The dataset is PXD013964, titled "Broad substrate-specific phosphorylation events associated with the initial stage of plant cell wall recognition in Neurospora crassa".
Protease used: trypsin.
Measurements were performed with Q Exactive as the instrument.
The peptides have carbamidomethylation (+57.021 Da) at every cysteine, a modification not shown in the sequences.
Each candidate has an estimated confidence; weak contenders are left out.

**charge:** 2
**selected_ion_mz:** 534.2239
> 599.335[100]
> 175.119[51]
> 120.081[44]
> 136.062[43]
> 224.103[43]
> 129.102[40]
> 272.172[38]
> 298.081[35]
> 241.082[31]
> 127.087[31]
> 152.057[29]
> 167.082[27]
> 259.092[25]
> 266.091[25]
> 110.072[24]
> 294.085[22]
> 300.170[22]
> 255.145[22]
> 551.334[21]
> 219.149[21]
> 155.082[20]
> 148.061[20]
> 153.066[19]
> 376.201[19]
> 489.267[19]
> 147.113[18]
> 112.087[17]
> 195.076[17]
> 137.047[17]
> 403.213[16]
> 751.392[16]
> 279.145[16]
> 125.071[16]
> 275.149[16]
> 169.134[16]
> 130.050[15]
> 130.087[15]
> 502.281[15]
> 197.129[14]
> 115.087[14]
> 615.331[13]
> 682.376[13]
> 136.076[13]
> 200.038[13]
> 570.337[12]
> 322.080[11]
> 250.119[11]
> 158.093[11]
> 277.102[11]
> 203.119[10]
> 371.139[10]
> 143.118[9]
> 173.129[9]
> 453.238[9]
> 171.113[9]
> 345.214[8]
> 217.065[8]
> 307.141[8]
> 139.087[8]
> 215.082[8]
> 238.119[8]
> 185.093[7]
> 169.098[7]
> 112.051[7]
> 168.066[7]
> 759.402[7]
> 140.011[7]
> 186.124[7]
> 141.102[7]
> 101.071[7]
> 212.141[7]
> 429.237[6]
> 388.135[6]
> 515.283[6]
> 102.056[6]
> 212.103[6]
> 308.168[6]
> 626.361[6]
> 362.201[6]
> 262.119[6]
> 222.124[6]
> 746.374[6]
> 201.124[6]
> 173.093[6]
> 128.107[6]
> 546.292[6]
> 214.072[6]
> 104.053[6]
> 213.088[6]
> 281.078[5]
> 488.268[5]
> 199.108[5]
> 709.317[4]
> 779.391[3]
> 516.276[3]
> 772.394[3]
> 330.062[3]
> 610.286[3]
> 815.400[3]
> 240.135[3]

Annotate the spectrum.
104.053 (M immonium); 112.087 (R-NH3 immonium); 127.087 (a2); 155.082 (b2); 158.093 (y1-NH3); 175.119 (y1); 224.103 (b3-H3PO4); 255.145 (y2-NH3); 272.172 (y2); 294.085 (a3); 300.170 (y5++); 322.080 (b3); 371.139 (b4-H3PO4); 403.213 (y3); 502.281 (y4); 599.335 (y5); 682.376 (y6-CH4SO); 746.374 (y6)

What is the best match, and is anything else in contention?
GPS(+79.97)M(+15.99)PVMPR (secure, 99%)

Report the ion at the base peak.
m/z 599.335 is assigned as y5, that is, the last 5 residues (PVMPR), charge 1+.

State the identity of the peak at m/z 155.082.
The annotation at m/z 155.082 is b2, which stands for the first 2 residues (GP), charge 1+.

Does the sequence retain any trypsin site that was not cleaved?
None were missed.

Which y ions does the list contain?
y1, y2, y3, y4, y5 and y6.